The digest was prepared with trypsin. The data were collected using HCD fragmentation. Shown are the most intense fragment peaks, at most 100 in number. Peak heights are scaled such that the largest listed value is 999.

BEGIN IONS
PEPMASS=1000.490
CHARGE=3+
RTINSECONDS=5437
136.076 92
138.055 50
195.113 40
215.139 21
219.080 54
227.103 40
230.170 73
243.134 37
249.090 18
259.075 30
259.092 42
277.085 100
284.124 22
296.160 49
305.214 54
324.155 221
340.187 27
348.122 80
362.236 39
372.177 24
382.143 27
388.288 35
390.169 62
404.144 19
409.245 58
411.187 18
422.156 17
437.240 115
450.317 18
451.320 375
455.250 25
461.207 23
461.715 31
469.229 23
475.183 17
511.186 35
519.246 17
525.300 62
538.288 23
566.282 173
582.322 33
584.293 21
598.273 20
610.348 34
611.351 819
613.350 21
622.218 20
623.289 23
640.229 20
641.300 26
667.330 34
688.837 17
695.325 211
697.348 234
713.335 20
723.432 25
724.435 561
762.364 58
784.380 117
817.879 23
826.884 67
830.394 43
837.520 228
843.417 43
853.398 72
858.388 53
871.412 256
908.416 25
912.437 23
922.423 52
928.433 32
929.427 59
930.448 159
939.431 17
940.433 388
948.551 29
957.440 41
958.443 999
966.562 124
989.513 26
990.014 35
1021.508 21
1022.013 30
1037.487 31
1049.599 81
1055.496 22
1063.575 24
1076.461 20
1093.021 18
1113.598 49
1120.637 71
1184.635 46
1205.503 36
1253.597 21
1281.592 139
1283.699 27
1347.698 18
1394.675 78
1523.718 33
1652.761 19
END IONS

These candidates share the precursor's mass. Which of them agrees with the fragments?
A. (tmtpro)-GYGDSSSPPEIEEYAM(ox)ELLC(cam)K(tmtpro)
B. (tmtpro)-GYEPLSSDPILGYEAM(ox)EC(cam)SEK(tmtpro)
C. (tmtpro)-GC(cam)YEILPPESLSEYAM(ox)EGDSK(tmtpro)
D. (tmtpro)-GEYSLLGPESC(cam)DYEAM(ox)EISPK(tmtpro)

(A)
Totals of matched b and y ions: 21 for A, 3 for B, 2 for C and 2 for D.

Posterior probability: 0.99
Fragment assignments:
136.076 imm(Y)
195.113 PP internal
215.139 EI-CO internal
219.080 AM(ox) internal
227.103 PE internal
243.134 EI internal
249.090 M(ox)E-CO internal
259.075 M(ox)E-H2O internal
259.092 EE internal
277.085 M(ox)E internal
305.214 tag ion
324.155 PPE internal
340.187 PEI internal
348.122 AM(ox)E internal
362.236 b1
372.177 EIE internal
382.143 YAM(ox) internal
390.169 M(ox)EL internal
404.144 EEY-H2O internal
411.187 SPPE internal
422.156 EEY internal
437.240 PPEI internal
451.320 y1
461.207 AM(ox)EL internal
469.229 PEIE internal
511.186 EYAM(ox) internal
525.300 b2
566.282 PPEIE internal
582.322 b3
598.273 PEIEE internal
611.351 y2
695.325 PPEIEE internal
697.348 b4
724.435 y3
784.380 b5
837.520 y4
843.417 a6
853.398 b6-H2O
871.412 b6
930.448 a7
940.433 b7-H2O
948.551 y5-H2O
958.443 b7
966.562 y5
989.513 y14-CH4SO 2+
990.014 y14-CH4SO 2+ M+1
1021.508 y14 2+
1022.013 y14 2+ M+1
1037.487 b8-H2O
1049.599 y6-CH4SO
1055.496 b8
1113.598 y6
1120.637 y7-CH4SO
1184.635 y7
1253.597 a10
1281.592 b10
1283.699 y8-CH4SO
1347.698 y8
1394.675 b11
1523.718 b12
1652.761 b13